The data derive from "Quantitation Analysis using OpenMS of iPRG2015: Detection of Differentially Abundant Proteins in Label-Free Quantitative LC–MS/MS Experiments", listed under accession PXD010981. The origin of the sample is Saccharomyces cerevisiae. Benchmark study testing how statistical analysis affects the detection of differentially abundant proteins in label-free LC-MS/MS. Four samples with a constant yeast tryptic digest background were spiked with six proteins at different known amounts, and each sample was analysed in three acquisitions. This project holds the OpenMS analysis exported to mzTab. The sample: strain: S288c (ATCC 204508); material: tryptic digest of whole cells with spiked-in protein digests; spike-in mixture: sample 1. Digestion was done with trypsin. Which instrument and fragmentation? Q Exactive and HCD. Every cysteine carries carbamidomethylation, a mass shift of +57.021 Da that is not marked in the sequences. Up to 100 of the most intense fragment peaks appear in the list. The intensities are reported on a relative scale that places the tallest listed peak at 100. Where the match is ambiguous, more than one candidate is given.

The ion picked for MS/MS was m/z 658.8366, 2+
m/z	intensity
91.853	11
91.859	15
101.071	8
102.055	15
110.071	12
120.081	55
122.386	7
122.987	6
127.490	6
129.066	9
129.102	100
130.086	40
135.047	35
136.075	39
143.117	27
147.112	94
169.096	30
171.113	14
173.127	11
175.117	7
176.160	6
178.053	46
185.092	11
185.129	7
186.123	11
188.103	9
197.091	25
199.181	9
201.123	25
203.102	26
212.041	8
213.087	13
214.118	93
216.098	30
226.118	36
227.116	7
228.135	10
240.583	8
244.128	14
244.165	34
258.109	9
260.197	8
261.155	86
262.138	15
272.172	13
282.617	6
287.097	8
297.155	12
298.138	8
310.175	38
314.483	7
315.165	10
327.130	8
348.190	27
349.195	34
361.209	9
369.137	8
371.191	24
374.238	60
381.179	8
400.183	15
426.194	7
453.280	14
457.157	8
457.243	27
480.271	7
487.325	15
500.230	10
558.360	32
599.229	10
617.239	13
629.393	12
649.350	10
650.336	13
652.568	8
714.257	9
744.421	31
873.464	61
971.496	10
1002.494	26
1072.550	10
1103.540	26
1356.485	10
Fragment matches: 102.055 immonium E, 129.102 y1-H2O+, 130.086 y1-NH3+, 147.112 y1+, 186.123 a2+, 197.091 b2-NH3+, 214.118 b2+, 244.128 y2-NH3+, 258.109 int(DAA), 261.155 y2+, 297.155 b3-H2O+, 298.138 b3-NH3+, 315.165 b3+, 371.191 int(DAAI), 374.238 y3+, 426.194 b4-H2O+, 487.325 y4+, 558.360 y5+, 629.393 y6+, 744.421 y7+, 873.464 y8+
Potential peptides:
* VNTEEDAAIINK [99%]
Mods: none
Chemical formula: C55H93N15O22
Monoisotopic mass: 1315.6620 Da
Mass error: -2.5 ppm
Backbone bonds with an ion: 10 of 11
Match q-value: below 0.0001
Order taken from the database: V1-N2